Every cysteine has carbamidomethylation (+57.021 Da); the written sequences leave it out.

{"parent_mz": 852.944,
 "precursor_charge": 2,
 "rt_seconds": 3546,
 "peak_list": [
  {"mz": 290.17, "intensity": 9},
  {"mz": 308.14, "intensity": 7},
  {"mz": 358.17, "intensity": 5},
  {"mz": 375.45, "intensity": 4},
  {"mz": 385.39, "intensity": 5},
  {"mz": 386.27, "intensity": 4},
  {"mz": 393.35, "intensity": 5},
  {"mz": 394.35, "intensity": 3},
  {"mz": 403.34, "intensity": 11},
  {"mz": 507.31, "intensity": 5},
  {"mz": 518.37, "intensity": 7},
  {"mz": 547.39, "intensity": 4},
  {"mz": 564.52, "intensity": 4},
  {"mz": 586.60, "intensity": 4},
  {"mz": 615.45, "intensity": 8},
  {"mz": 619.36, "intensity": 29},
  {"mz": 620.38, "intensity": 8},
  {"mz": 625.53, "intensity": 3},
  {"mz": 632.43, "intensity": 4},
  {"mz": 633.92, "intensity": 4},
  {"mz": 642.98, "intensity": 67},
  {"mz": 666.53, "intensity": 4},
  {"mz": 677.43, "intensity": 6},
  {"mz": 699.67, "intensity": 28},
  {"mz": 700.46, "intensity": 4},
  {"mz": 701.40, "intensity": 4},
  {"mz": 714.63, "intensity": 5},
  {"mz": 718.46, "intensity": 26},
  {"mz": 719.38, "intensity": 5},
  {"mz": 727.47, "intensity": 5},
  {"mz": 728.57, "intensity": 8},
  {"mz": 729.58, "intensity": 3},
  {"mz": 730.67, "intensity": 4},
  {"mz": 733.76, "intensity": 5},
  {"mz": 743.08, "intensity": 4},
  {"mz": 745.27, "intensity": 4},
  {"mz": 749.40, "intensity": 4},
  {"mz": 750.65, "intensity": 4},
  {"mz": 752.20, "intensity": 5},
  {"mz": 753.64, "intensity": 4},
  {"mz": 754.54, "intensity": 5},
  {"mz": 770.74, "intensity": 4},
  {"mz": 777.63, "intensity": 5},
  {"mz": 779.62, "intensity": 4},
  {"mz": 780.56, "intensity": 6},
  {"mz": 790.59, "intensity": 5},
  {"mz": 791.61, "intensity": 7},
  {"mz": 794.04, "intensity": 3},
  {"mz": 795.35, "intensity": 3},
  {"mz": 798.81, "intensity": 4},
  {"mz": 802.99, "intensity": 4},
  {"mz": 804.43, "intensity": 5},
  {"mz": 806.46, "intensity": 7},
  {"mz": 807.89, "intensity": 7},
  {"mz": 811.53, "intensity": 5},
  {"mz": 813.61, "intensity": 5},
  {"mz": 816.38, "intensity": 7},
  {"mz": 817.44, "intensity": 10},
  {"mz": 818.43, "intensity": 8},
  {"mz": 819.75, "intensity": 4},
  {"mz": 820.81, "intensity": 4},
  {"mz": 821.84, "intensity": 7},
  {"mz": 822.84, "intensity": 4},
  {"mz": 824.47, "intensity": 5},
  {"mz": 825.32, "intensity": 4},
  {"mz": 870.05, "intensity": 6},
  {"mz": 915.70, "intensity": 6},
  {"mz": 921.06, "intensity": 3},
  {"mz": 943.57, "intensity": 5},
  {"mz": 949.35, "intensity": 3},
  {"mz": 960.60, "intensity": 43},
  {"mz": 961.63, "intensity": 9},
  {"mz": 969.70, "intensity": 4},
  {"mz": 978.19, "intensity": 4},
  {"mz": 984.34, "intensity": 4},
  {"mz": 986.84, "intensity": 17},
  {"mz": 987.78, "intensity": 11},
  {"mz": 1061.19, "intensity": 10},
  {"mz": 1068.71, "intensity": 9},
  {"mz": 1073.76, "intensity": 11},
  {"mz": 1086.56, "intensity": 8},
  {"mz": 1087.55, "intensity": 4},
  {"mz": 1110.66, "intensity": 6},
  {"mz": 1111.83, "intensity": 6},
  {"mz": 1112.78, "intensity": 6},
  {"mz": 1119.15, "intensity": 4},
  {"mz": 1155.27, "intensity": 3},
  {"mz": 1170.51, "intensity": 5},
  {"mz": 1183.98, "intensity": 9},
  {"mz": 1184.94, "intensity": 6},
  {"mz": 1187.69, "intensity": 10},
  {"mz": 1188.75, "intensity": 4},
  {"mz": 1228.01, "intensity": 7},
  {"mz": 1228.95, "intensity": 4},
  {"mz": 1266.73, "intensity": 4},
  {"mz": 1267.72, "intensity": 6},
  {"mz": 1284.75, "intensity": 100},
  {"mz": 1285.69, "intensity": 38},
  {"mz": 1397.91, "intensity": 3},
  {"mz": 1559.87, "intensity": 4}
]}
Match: GYSLPNLLEVTDQQK (near certain)
Formula: C75H121N19O26
Monoisotopic mass: 1703.8730 Da
Matched intensity: 54%
Protein's organism: Saccharomyces cerevisiae
Measured neutral mass: 1703.873 Da
Peaks accounted for:
ion	m/z
y3 +QQK	403.34
y5 +TD	619.36
y6 +V	718.46
y8 +LE	960.60
y9 +L	1073.76
y11 +PN	1284.75
y11++	642.98
y12 +L	1397.91
y12++	699.67
b3 +GYS	308.14
b6 +LPN	632.43
y3-H2O	385.39
y8-NH3	943.57
y11-H2O	1266.73
y11-NH3	1267.72
b3-H2O	290.17
b6-NH3	615.45
b7-H2O	727.47
b10-H2O	1068.71
a4	393.35
y10 or b11	1187.69
y5 M+1	620.38
y6 M+1	719.38
y8 M+1	961.63
y11 M+1	1285.69

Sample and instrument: The sample analysed here came from Saccharomyces cerevisiae. Experimental condition: material: cells; treatment: DSSO crosslinking 2.5 mM; extract: GFP-Trap pull-down. The enzyme used for digestion was trypsin. Tandem mass spectra were obtained on LTQ Orbitrap Velos by means of CID fragmentation. Low-resolution MS/MS; allow 0.5 m/z on fragment masses.